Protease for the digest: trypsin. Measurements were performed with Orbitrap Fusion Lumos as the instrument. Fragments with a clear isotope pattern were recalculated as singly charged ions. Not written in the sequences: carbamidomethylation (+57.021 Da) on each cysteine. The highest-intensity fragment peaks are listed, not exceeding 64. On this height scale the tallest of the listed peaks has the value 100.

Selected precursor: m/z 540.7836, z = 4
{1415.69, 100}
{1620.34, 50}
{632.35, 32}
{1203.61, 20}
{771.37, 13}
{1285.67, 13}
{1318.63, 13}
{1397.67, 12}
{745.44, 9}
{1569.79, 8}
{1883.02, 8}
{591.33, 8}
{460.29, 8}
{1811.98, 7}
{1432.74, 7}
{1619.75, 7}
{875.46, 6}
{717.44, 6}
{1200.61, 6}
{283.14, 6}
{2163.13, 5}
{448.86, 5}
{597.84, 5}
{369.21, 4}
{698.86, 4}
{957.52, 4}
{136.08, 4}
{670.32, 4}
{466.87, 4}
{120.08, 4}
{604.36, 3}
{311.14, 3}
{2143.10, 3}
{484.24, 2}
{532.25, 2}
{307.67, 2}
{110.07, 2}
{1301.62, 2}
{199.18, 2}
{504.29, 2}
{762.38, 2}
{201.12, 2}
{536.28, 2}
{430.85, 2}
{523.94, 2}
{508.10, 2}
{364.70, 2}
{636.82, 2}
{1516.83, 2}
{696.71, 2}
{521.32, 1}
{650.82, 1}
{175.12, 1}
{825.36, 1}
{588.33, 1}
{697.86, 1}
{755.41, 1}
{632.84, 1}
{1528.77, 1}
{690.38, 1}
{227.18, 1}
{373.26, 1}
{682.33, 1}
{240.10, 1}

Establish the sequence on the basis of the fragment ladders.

For the precursor at m/z 540.7836 in charge state 4+, the neutral mass is 2159.105 Da.

y ions: C-terminus first, starting mass water plus a proton (19.018):
y1 175.12: +156.10 = R
y3 373.26: +198.14 = possibly V + V
y4 460.29: +87.03 = S
y5 591.33: +131.04 = M
y7 875.46: +284.13 = maybe F + H; order not shown
y(n) 1203.61: +328.15 = unidentified residues
y(n) 1318.63: +115.02 = possibly D
y(n) 1415.69: +97.06 = P
y(n) 1528.77: +113.08 = L/I
Step from the last y ion to MH+: 631.34 = unidentified residues

Start at 1.007 (a proton) and follow the b series from the N-terminus:
b(n) 504.29: +503.28 = unidentified residues
b(n) 632.35: +128.06 = Q
b(n) 745.44: +113.09 = L/I
b(n) 957.52: +212.08 = maybe D + P; order not shown
b(n) 1285.67: +328.15 = unidentified residues
b(n) 1432.74: +147.07 = F
b(n) 1569.79: +137.05 = H

From these steps alone: [gap 503.28]QLP[gap 115.02][gap 328.15]FHMS[gap 198.14]R. Mass does not tell L from I, so L stands for either.

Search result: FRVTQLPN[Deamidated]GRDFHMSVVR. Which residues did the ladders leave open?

503.28: FRVT, 503.286 by calculation
115.02: N[Deamidated], 115.027 by calculation
328.15: GRD, 328.150 by calculation
198.14: VV, 198.137 by calculation
Peptide mass: 2159.106 Da (calculated).

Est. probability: 99%
Peaks accounted for: immonium H = 110.07, immonium F = 120.08, y1 = 175.12, internal VT = 201.12, b5-H2O^2+ = 307.67, y6^2+ = 364.70, y3 = 373.26, y4 = 460.29, b4 = 504.29, b13^3+ = 523.94, precursor-H2O^4+ = 536.28, y5 = 591.33, a5 = 604.36, b5 = 632.35, y11-H2O^2+ = 650.82, a6 = 717.44, b6 = 745.44, y7 = 875.46, b8 = 957.52, y10 = 1203.61, b11 = 1285.67, y11-NH3 = 1301.62, y11 = 1318.63, y12-H2O = 1397.67, y12 = 1415.69, b12 = 1432.74, y13 = 1528.77, b13 = 1569.79